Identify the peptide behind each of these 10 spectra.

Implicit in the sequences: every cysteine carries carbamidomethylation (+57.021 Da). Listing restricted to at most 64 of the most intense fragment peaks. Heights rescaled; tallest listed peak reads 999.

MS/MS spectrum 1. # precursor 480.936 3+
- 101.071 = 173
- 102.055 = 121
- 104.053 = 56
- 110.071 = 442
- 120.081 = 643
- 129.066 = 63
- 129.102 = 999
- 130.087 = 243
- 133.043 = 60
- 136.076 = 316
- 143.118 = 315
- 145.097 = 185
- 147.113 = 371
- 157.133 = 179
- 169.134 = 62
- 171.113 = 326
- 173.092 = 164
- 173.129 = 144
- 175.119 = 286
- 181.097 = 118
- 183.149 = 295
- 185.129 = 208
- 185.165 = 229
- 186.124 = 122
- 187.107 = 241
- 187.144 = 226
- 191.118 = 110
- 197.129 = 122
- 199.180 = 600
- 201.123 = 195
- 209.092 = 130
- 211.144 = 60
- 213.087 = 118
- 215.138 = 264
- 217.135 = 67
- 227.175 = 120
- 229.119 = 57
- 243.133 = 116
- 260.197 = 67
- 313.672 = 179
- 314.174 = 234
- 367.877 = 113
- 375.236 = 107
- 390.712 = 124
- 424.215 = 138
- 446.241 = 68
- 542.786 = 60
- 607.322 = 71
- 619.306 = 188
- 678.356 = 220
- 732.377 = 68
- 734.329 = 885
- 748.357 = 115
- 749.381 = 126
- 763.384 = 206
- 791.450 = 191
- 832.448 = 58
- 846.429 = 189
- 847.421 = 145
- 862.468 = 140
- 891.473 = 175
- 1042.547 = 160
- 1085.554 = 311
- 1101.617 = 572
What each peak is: a1 102.055 | y1-H2O 129.102 | y1-NH3 130.087 | y1 147.113 | y4-NH3++ 201.123 | b2-H2O 209.092 | y2 260.197 | y10+++ 367.877 | y8++ 446.241 | y7 763.384 | y8 891.473 | y10 1101.617
Hits:
#1 EPLPLKSEEASLK (highly likely, 90%)
Elemental formula: C64H109N15O22
Bond coverage: 5 of 12

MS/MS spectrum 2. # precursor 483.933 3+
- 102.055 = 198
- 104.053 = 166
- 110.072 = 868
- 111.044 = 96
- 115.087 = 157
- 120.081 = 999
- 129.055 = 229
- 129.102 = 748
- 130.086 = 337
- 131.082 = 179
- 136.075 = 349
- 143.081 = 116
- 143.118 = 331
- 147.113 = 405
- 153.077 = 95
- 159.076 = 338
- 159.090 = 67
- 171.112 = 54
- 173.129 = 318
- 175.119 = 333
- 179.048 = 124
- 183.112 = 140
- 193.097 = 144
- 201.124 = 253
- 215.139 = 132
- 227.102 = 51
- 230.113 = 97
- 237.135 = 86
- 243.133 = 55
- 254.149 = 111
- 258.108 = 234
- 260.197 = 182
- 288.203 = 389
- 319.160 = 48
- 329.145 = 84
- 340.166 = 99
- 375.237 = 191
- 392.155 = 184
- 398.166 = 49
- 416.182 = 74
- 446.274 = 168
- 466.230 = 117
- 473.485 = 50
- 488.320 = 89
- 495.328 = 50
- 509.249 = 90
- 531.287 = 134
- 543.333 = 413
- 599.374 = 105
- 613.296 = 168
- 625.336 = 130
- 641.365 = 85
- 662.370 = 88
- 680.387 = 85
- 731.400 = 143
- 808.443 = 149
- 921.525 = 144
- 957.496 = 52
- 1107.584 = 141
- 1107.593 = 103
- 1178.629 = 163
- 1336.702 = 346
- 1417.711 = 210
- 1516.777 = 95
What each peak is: imm. H 110.072 | y1-H2O 129.102 | y1-NH3 130.086 | y1 147.113 | imm. W 159.090 | a2 173.129 | b2-H2O 183.112 | b2 201.124 | internal-SAA 230.113 | b3-H2O 254.149 | internal-AAD 258.108 | y2 260.197 | internal-AADA 329.145 | y3 446.274 | y4 543.333 | y11++ 625.336 | y5 680.387 | y6 808.443 | y7 921.525 | y9 1107.593 | y10 1178.629 | y12 1336.702
Hits:
#1 ISAADALQHPWLK (almost certain, 99%)
Elemental formula: C67H104N18O18
Bond coverage: 11 of 12
Species: Nematostella vectensis

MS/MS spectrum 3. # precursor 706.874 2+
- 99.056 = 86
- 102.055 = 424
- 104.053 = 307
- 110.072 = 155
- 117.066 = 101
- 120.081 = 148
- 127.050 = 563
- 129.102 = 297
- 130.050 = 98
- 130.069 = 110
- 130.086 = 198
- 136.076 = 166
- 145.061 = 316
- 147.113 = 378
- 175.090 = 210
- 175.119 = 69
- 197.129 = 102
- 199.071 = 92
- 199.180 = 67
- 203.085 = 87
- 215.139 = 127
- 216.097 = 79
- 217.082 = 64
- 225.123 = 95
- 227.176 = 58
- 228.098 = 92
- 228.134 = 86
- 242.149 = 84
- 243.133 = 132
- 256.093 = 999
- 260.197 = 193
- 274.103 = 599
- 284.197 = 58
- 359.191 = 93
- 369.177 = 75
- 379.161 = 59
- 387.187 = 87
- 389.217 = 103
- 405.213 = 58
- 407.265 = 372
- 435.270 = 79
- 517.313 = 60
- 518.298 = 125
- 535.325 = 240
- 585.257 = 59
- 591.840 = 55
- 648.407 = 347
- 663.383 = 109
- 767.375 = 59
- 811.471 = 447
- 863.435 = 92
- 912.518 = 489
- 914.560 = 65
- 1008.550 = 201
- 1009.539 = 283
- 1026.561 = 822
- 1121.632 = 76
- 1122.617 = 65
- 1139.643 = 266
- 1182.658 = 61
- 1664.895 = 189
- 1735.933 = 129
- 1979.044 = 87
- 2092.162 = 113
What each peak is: imm. E 102.055 | a2 117.066 | imm. F 120.081 | b2-H2O 127.050 | y1-H2O 129.102 | y1-NH3 130.086 | imm. Y 136.076 | b2 145.061 | y1 147.113 | internal-SE-H2O 199.071 | internal-EL-CO 215.139 | internal-NT 216.097 | internal-SE 217.082 | internal-EL-H2O 225.123 | internal-LN 228.134 | internal-LQ 242.149 | internal-EL 243.133 | b3-H2O 256.093 | y2 260.197 | b3 274.103 | a4 359.191 | b4-H2O 369.177 | internal-NTY 379.161 | b4 387.187 | internal-LQF 389.217 | internal-YLQ 405.213 | y3 407.265 | y4-H2O 517.313 | y4-NH3 518.298 | y4 535.325 | b6-NH3 585.257 | y5 648.407 | y6 811.471 | y7 912.518 | y8-H2O 1008.550 | y8-NH3 1009.539 | y8 1026.561 | y9-H2O 1121.632 | y9-NH3 1122.617 | y9 1139.643
Hits:
#1 GSELNTYLQFLK (almost certain, 99%)
Elemental formula: C65H101N15O20
Bond coverage: 10 of 11

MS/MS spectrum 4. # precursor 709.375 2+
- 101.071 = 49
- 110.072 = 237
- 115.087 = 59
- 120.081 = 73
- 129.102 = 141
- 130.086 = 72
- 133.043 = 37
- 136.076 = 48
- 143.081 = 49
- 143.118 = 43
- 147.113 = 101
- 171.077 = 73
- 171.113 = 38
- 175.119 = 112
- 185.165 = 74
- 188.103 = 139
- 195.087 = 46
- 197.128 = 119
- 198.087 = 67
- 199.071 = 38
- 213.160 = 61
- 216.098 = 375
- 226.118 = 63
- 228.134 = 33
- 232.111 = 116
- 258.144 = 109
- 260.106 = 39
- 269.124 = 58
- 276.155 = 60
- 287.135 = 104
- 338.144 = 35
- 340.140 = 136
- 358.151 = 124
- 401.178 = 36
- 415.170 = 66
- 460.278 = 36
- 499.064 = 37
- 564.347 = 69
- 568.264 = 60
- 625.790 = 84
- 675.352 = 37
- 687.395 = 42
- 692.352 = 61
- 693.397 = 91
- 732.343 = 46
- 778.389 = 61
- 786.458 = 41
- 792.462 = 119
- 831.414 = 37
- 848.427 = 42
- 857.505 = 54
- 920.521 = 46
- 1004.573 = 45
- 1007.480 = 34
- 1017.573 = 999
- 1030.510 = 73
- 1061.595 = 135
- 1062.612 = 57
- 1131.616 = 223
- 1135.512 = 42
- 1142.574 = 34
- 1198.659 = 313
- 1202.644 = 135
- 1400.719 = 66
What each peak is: imm. Q 101.071 | imm. Y 136.076 | y1 175.119 | a2 188.103 | b2-H2O 198.087 | b2-NH3 199.071 | b2 216.098 | internal-PQ 226.118 | internal-QV 228.134 | b3-H2O 269.124 | b3 287.135 | b4 401.178 | y4 564.347 | y5 693.397 | y6 792.462 | y7 920.521 | y8 1017.573 | y9 1131.616 | y10 1202.644
Hits:
#1 NTANPQVEYIIR (almost certain, 99%)
Elemental formula: C62H100N18O20
Bond coverage: 8 of 11
Species: Nematostella vectensis

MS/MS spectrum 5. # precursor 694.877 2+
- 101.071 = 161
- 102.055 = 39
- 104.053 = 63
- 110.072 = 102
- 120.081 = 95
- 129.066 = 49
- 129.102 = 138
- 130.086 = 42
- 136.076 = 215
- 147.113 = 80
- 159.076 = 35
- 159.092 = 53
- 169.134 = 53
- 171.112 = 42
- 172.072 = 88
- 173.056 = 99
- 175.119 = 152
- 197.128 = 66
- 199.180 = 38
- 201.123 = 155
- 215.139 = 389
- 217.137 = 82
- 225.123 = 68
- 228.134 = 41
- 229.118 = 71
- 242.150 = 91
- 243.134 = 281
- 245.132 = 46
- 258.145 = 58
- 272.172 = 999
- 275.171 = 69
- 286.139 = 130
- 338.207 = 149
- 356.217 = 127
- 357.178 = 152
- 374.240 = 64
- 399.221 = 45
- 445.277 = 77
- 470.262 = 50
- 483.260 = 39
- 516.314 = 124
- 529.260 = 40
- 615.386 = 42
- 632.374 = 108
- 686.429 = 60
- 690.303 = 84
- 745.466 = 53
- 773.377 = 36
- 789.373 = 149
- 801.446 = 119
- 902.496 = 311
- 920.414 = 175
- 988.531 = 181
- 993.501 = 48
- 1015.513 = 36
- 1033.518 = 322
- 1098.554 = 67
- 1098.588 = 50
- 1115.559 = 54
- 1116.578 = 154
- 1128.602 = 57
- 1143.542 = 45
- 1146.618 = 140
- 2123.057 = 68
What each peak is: imm. Q 101.071 | a1 102.055 | imm. M 104.053 | y1-H2O 129.102 | y1-NH3 130.086 | y1 147.113 | a2 215.139 | b2-H2O 225.123 | internal-AVA 242.150 | b2 243.134 | y2-NH3 258.145 | y2 275.171 | internal-DAV 286.139 | b3-H2O 338.207 | b3 356.217 | internal-DAVA 357.178 | y3 374.240 | y4 445.277 | y5 516.314 | y6 615.386 | y8 801.446 | y9 902.496 | b10 1015.513 | y11-H2O 1128.602 | y11 1146.618
Hits:
#1 EILMTDAVAAVQK (almost certain, 99%)
Elemental formula: C60H105N15O20S
Bond coverage: 10 of 12

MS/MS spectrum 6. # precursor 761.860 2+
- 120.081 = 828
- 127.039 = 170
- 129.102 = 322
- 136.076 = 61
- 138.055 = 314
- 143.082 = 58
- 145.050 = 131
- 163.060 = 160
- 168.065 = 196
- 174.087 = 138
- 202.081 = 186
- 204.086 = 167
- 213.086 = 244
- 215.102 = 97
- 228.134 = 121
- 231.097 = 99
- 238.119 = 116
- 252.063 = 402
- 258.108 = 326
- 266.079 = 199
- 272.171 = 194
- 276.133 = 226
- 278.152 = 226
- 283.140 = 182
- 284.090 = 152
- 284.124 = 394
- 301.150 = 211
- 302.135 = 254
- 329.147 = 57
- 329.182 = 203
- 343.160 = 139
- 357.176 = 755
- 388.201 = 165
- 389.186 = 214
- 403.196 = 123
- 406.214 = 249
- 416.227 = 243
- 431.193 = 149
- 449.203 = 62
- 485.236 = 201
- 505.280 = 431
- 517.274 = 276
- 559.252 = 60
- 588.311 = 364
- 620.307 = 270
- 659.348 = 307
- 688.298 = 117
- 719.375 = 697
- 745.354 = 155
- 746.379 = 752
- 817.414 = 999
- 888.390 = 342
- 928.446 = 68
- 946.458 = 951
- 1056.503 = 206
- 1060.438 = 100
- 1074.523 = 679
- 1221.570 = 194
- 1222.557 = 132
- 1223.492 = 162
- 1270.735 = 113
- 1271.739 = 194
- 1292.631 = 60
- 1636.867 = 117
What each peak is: imm. F 120.081 | internal-AA 143.082 | b2-H2O 213.086 | b2 231.097 | internal-QE 258.108 | y2 272.171 | internal-FQ 276.133 | b3-H2O 284.124 | internal-ASAA 301.150 | b3 302.135 | internal-QEA 329.147 | internal-TGSP 343.160 | y4 416.227 | b4-H2O 431.193 | b4 449.203 | y5 517.274 | b5-H2O 559.252 | y6 588.311 | y7 659.348 | b6-H2O 688.298 | y8 746.379 | y9 817.414 | y10-H2O 928.446 | y10 946.458 | y11-H2O 1056.503 | y11 1074.523 | y12 1221.570 | y13 1292.631
Hits:
#1 ETAFQEASAATGSPR (almost certain, 99%)
Elemental formula: C63H99N19O25
Bond coverage: 11 of 14
Species: Nematostella vectensis

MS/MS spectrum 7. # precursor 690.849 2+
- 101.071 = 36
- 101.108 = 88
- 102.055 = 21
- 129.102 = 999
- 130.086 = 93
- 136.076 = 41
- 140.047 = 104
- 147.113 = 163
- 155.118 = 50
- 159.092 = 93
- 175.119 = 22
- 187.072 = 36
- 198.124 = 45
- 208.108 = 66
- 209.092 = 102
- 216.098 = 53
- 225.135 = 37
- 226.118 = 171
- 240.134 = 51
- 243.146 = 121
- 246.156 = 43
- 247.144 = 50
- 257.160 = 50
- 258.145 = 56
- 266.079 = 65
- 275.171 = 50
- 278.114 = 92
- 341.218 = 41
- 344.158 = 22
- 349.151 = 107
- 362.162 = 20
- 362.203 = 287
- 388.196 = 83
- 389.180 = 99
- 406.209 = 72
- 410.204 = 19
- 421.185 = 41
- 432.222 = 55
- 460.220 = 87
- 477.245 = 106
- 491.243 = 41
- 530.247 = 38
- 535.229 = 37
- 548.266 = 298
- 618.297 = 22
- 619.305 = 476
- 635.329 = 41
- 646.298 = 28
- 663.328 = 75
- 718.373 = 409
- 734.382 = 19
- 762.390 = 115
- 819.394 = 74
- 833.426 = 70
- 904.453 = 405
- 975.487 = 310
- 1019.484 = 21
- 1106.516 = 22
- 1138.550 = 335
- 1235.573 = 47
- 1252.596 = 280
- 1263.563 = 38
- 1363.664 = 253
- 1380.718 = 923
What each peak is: imm. Q 101.071 | a1 101.108 | imm. E 102.055 | y1-H2O 129.102 | y1-NH3 130.086 | imm. Y 136.076 | y1 147.113 | imm. W 159.092 | internal-GE 187.072 | internal-SQ 216.098 | b2-H2O 225.135 | b2-NH3 226.118 | b2 243.146 | y2-H2O 257.160 | y2-NH3 258.145 | y2 275.171 | internal-NY 278.114 | internal-NYA 349.151 | y3 362.203 | b3-H2O 388.196 | b3-NH3 389.180 | b3 406.209 | internal-YAW 421.185 | b4-NH3 460.220 | b4 477.245 | y4 491.243 | internal-NYAW 535.229 | y5 548.266 | y6 619.305 | a5 635.329 | b5-NH3 646.298 | b5 663.328 | y7 718.373 | b6 762.390 | b7 833.426 | y8 904.453 | y9 975.487 | b9 1019.484 | b10 1106.516 | y10 1138.550 | y11-NH3 1235.573 | y11 1252.596
Hits:
#1 KNYAWVAGESQK (almost certain, 99%)
Elemental formula: C62H93N17O19
Bond coverage: 11 of 11
Species: Nematostella vectensis

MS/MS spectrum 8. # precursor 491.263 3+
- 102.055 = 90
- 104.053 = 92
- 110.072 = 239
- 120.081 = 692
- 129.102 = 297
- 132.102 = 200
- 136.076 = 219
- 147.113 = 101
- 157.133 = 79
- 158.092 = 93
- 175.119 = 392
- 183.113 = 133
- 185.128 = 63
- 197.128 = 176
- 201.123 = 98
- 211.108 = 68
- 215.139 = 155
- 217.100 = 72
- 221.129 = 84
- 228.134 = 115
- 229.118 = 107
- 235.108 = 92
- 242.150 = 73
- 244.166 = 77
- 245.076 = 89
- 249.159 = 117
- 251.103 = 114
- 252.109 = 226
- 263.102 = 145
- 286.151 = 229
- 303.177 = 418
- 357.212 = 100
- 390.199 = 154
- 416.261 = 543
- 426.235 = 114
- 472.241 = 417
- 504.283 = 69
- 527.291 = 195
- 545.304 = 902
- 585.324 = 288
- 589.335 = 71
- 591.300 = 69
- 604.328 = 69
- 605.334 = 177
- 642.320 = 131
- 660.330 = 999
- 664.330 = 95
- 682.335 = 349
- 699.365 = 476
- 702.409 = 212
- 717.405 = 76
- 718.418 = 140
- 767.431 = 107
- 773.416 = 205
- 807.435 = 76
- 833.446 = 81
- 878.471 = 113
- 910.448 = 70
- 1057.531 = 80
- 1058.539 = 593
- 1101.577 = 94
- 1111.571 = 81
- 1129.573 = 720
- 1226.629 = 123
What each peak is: imm. E 102.055 | y1-NH3 158.092 | y1 175.119 | internal-LD-CO 201.123 | internal-LN 228.134 | internal-LD 229.118 | internal-IQ 242.150 | internal-DE 245.076 | y2-NH3 286.151 | y2 303.177 | b3 357.212 | y3 416.261 | b4 472.241 | y4-H2O 527.291 | y4 545.304 | b5 585.324 | y5-H2O 642.320 | y5 660.330 | b6-NH3 682.335 | b6 699.365 | y6 773.416 | b8-NH3 910.448
Hits:
#1 KLDDLNLDEIQR (almost certain, 99%)
Elemental formula: C62H106N18O23
Bond coverage: 9 of 11
Species: Nematostella vectensis

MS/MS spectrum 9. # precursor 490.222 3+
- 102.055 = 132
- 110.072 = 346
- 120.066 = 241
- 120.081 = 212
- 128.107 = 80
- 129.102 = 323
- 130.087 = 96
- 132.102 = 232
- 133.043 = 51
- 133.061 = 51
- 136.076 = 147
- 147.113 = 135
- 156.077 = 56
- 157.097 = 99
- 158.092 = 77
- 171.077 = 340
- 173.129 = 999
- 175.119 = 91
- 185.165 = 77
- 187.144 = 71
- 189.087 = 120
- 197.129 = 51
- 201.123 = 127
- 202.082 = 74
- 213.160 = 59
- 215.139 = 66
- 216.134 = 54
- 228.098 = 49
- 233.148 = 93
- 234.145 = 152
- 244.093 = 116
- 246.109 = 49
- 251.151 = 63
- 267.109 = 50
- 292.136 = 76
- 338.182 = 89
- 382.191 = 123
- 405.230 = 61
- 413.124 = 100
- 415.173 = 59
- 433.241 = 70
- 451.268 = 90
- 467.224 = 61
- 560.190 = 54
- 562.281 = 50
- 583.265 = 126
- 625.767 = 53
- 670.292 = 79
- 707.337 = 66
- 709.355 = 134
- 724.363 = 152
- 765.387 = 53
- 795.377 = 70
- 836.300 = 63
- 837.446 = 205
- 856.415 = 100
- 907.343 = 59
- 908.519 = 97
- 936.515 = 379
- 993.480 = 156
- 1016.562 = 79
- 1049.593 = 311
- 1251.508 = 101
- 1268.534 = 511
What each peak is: imm. E 102.055 | imm. H 110.072 | imm. F 120.081 | y1-H2O 129.102 | y1-NH3 130.087 | imm. C(cam) 133.043 | y1 147.113 | a2 173.129 | b2 201.123 | y2-H2O 216.134 | y2 234.145 | internal-CDH 413.124 | y4 433.241 | internal-CDHF 560.190 | y5 562.281 | y10-H2O++ 625.767 | y6 709.355 | y7 856.415 | y8 993.480 | y10-NH3 1251.508 | y10 1268.534
Hits:
#1 SICDHFFEAQSK (almost certain, 99%)
Elemental formula: C64H93N17O21S
Bond coverage: 8 of 11
Species: Nematostella vectensis

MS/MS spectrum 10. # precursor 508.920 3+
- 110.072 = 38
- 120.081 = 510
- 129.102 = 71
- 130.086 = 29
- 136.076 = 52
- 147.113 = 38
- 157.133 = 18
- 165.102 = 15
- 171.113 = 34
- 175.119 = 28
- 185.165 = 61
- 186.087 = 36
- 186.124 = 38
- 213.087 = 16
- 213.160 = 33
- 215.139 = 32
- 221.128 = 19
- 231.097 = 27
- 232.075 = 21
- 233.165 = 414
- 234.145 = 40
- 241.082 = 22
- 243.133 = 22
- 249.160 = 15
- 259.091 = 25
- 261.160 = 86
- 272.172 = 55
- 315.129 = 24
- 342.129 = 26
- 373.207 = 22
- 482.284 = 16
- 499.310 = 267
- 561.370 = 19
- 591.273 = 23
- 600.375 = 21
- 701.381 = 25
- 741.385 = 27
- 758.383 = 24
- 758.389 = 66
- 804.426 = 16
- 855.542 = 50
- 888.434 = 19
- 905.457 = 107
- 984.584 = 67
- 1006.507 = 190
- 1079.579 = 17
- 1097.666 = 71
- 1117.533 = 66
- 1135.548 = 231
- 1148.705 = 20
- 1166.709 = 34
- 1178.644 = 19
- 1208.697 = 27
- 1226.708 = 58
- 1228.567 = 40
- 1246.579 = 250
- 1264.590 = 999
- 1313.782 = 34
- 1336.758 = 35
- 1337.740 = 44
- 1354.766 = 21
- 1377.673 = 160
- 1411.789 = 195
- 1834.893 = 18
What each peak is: imm. F 120.081 | y1 175.119 | internal-ET-H2O 213.087 | internal-IE-CO 215.139 | internal-ET 231.097 | a2 233.165 | internal-EE-H2O 241.082 | internal-IE 243.133 | internal-EE 259.091 | b2 261.160 | y2 272.172 | y4-NH3 482.284 | y4 499.310 | y7 758.389 | y8-NH3 888.434 | y8 905.457 | y9 1006.507 | y10-H2O 1117.533 | y10 1135.548 | y11-H2O 1246.579 | y11 1264.590 | y12 1377.673
Hits:
#1 FIEETFGSDARPR (almost certain, 99%)
Elemental formula: C67H101N19O22
Bond coverage: 9 of 12
Species: Nematostella vectensis

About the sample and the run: Species of origin: Nematostella vectensis. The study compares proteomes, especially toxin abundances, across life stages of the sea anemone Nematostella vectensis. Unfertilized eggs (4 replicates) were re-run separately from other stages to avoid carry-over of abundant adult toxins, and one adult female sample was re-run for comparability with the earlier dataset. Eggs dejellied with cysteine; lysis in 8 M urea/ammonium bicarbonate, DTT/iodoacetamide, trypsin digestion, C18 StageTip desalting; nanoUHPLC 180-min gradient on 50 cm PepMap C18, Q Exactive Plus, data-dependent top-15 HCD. The protease used was trypsin. Processing: isotope clusters collapsed and converted to charge 1; other peaks left as measured.